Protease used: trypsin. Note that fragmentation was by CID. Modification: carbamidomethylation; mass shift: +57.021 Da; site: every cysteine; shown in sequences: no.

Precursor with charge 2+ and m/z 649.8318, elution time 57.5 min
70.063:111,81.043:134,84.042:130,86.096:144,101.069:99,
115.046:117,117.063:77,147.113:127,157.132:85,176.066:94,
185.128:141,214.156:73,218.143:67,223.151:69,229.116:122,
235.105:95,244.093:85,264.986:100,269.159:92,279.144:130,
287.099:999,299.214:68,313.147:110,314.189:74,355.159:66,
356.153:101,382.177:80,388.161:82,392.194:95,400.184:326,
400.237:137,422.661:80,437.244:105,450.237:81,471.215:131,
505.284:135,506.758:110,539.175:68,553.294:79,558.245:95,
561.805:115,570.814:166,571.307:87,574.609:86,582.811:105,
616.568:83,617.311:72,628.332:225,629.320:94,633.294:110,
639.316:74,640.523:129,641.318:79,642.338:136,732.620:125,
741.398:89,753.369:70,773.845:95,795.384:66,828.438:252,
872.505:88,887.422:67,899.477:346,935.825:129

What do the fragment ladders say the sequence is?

The precursor at m/z 649.8318, charge 2+, has a neutral mass of 1297.649 Da.

Stepping through the y ions from the C-terminus, beginning from water plus a proton (19.018):
y1 147.113: +128.095 = K
y3 392.194: +245.081 = a gap that may be M + N (this step gives no order)
y4 505.284: +113.090 = L/I
y5 642.338: +137.054 = H
y6 741.398: +99.060 = V
y7 828.438: +87.040 = S
y8 899.477: +71.039 = A
Going from the last y ion to the whole peptide (MH+): 399.18 = residues not identified by this step

b-ion series, N-terminus onward, starting at 1.007 (a proton):
b 287.099: +286.092 = residues not identified by this step
b 400.184: +113.085 = L/I
b 471.215: +71.031 = A
b 558.245: +87.030 = S

These singly charged ions give only part of the sequence: [286.092 Da]LASVHL[245.081 Da]K. L = Leu or Ile.

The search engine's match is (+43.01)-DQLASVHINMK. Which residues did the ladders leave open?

- (+43.01)-DQ: calculated 286.091, observed 286.092
- NM: calculated 245.083, observed 245.081
The whole peptide comes to 1297.645 Da, against 1297.649 measured.

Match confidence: strong, 90%
Peak assignments: Imm-L/I = 86.096 | y1 = 147.113 | internal LA-CO = 157.132 | internal LA = 185.128 | b2 = 287.099 | b3-H2O = 382.177 | y3 = 392.194 | b3 = 400.184 | y8++ = 450.237 | b4 = 471.215 | y4 = 505.284 | b5 = 558.245 | y10-H2O++ = 561.805 | y10++ = 570.814 | b6-H2O = 639.316 | p-NH3++ = 641.318 | y5 = 642.338 | y6 = 741.398 | y7 = 828.438 | y8 = 899.477